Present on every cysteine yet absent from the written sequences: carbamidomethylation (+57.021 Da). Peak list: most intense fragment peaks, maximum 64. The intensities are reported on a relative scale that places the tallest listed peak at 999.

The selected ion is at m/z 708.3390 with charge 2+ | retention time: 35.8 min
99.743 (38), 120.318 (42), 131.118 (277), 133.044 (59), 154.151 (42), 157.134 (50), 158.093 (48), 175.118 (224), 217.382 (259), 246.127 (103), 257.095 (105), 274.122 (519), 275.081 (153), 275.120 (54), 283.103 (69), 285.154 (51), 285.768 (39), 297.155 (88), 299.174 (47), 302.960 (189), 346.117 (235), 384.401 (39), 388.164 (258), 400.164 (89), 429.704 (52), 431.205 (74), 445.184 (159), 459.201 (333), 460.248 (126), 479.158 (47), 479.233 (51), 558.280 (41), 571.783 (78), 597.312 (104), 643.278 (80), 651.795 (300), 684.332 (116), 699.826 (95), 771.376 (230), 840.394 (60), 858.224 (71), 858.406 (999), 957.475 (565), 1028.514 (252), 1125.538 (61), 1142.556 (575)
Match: ICNAVSSSHGLDR - firm
Modified residues: only the fixed ones
Chemical formula: C56H94N20O21S
Calculated mass: 1414.6623 Da
Precursor error: +0.8 ppm
Explained intensity: 79%
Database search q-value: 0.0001
Source protein: Histone acetyltransferase KAT6A (KAT6A, Q92794)
Protein positions: 32-44
Neutral mass: 1414.663 Da
Peak assignments: y1 175.118, y4 460.248, y5 597.312, y6 684.332, y7 771.376, y8 858.406, y8^2 429.704, y9 957.475, y9^2 479.233, y10 1028.514, y11 1142.556, y11^2 571.783, y12^2 651.795, b2 274.122, b3 388.164, b4 459.201, y1-17 158.093, y8-18 840.394, y11-17 1125.538, y12-17^2 643.278, a2 246.127, a4 431.205, precursor-17^2 699.826, internal-CN 275.081, internal-NAV 285.154, internal-CNA 346.117, internal-CNAV 445.184, immonium C(cam) 133.044

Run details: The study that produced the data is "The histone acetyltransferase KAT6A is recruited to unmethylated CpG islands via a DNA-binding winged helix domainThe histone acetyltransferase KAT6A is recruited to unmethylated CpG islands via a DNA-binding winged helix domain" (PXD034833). Origin (species): Homo sapiens. The digestion used trypsin. The instrument was Q Exactive HF, and the fragmentation method was HCD.